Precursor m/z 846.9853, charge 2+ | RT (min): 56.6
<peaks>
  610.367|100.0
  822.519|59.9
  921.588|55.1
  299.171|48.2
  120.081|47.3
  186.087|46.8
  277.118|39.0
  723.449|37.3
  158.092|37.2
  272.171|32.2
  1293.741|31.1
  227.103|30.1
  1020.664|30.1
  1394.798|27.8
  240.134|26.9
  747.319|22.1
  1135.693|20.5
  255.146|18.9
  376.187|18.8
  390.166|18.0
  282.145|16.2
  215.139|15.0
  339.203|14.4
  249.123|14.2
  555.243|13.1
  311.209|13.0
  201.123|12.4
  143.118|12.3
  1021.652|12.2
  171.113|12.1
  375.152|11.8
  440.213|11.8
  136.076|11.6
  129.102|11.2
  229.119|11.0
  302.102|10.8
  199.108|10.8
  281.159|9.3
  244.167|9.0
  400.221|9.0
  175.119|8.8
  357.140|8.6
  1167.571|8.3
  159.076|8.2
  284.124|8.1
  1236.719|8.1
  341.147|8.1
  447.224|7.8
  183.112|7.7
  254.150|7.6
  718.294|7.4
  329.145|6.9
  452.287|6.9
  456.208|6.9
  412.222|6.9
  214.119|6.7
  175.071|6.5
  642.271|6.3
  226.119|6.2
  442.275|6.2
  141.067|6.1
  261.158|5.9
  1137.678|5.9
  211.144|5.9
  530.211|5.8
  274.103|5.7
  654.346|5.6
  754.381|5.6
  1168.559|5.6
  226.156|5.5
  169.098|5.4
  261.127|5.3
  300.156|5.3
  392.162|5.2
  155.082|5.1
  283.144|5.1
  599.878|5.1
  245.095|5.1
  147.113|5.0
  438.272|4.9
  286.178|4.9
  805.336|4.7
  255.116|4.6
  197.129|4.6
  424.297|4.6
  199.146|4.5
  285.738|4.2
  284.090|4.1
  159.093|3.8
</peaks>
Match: NALTGTDVVVIPAGIPR - 99%
PTMs: none
Chemical formula: C75H129N21O23
Mass error: -0.6 ppm
Peak identities:
TG-H2O internal	141.07
GI-CO internal	143.12
a2	158.09
TG internal	159.08
PA internal	169.10
GI internal	171.11
y1	175.12
b2	186.09
LT-H2O internal	197.13
VV internal	199.15
IP internal	211.14
LT internal	215.14
PAG internal	226.12
y2-NH3	255.15
y2	272.17
GTD internal	274.10
b3-H2O	281.16
b3-NH3	282.15
ALT internal	286.18
b3	299.17
IPAG internal	339.20
TGTD internal	375.15
b4	400.22
b5-NH3	440.21
y4	442.28
y6	610.37
y7	723.45
b8-H2O	754.38
y8	822.52
y9	921.59
y10	1020.66
y11	1135.69
y12	1236.72
y13	1293.74
y14	1394.80

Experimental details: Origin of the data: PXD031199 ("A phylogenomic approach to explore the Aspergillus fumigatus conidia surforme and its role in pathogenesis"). Trypsin shaving of the conidial surface of four Aspergillus species (A. fumigatus, A. fischeri, A. oerlinghausenensis, A. lentulus) in resting and swollen (4 h germinated) conidia. The aim is to find surface proteins unique to A. fumigatus. Three biological replicates per species. Sample details: material: conidial surface peptides (trypsin shaving); medium: potato dextrose agar. Cleaved with trypsin. Spectra from Q Exactive HF.